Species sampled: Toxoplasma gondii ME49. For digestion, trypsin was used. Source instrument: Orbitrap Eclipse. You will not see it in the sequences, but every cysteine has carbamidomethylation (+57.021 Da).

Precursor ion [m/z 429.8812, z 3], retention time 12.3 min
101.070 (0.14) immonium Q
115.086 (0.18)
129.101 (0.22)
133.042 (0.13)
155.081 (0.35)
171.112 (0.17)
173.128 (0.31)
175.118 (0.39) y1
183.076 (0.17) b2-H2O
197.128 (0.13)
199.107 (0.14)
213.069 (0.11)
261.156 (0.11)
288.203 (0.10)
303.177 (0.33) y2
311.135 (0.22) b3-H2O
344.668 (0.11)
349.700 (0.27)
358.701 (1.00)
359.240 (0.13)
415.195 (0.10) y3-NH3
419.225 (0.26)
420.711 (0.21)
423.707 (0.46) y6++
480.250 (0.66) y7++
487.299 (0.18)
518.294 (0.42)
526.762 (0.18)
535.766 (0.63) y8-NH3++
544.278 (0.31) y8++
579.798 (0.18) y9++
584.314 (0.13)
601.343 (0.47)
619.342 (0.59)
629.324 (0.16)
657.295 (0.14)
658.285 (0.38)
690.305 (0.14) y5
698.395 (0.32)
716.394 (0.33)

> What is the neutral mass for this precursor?
The calculation (m/z − 1.00728) × 3 returns 1286.622 Da.

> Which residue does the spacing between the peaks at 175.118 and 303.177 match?
gap=128.059; residue=glutamine (Q); residue mass=128.059

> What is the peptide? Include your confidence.
1. EAQLREEEQR [secure, 99%]
Probable second peptide in the scan: AAPTVSAGGK/2 at m/z 429.74, with 261.156 y3, 419.225 y5, 518.294 y6, 619.342 y7, 716.394 y8